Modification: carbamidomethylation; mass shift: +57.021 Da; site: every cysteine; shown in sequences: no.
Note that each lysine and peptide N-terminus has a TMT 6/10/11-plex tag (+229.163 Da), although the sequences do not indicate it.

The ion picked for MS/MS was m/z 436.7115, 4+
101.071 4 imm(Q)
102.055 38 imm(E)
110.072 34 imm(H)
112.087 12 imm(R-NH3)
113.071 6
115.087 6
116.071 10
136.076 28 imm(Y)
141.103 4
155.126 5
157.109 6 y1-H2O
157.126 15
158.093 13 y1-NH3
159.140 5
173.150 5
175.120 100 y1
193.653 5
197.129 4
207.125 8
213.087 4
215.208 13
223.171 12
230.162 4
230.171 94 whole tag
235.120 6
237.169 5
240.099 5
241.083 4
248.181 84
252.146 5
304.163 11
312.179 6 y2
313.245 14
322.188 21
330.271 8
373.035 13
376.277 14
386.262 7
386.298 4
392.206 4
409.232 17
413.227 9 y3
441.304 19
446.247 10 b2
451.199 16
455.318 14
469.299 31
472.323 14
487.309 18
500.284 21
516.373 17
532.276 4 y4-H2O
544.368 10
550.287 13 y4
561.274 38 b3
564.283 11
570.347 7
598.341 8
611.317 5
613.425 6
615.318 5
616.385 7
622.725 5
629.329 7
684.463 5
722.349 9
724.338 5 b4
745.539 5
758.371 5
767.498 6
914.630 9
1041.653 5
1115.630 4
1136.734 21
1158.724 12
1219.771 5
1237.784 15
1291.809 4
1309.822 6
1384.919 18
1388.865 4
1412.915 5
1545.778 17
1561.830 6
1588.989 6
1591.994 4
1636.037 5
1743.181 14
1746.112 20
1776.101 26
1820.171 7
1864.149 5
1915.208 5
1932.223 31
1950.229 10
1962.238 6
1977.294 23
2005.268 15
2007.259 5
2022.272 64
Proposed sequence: SEDYEQAAAHTHR
Chance of being right: 99%
Close rivals: none found
Modified residues: only the fixed ones | Calculated mass: 1742.8175 Da | Explained intensity: 30% | Bond coverage: 7 of 12 | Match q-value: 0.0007 | From protein: Conserved oligomeric Golgi complex subunit 4 (COG4, Q9H9E3) | Location: 148-160 | Protein's organism: Homo sapiens | Precursor neutral mass: 1742.817 Da | Order taken from the database: S1-E2, E5-A9

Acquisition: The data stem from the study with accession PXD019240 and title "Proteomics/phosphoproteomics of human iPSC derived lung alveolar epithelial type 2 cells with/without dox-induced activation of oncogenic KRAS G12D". Source species: Homo sapiens. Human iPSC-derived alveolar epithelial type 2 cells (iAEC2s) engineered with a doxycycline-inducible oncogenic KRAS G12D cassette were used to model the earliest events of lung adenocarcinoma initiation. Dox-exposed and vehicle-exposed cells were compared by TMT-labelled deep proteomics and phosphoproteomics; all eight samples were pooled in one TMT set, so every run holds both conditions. Sample details: strain: iPSC line with NKX2-1 GFP and SFTPC tdTomato reporters; material: iPSC-derived alveolar epithelial type 2 cells; genotype: doxycycline-inducible KRAS G12D in AAVS1; extract: whole proteome; tmt mix: doxycycline vs vehicle. Protein cleavage by trypsin. Spectrometer: Q Exactive HF-X. Fragment peaks have been charge-reduced to 1+ wherever their charge could be determined.